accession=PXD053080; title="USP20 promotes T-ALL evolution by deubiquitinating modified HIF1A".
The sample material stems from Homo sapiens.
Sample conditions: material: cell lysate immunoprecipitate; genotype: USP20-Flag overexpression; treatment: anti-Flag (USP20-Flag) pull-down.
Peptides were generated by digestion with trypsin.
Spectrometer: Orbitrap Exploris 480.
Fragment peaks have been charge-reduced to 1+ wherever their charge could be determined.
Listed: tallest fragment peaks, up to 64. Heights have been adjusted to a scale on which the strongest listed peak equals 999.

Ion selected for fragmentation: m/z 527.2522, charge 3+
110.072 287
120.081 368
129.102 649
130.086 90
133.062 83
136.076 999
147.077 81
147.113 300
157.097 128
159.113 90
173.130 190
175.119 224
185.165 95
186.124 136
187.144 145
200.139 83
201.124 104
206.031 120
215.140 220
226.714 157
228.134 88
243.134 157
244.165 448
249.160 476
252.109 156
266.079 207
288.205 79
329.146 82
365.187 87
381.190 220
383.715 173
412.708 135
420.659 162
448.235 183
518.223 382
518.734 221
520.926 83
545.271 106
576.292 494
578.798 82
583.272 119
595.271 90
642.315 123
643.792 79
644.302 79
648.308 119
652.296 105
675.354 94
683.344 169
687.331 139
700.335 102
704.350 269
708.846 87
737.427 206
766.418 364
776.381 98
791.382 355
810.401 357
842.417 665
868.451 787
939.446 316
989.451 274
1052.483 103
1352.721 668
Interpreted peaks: 110.072 is H immonium; 120.081 is F immonium; 136.076 is Y immonium; 175.119 is y1; 249.160 is a2; 288.205 is y2; 448.235 is y3; 576.292 is y4; 595.271 is y9++; 643.792 is y10-NH3++; 652.296 is y10++; 687.331 is y5-NH3; 700.335 is y11-NH3++; 704.350 is y5; 708.846 is y11++; 791.382 is y6; 1052.483 is y8
Top hit: YINHNFSQQC[Carbamidomethyl]LR
ID confidence: 0.99
Modifications: carbamidomethylation on C10
Calculated mass: 1578.7361 Da
Precursor error: -0.9 ppm
Cleavages seen: 10 of 11
Observed mass: 1578.735 Da
Termini: one end was not made by the enzyme
Stretches of unproven order: N5-F6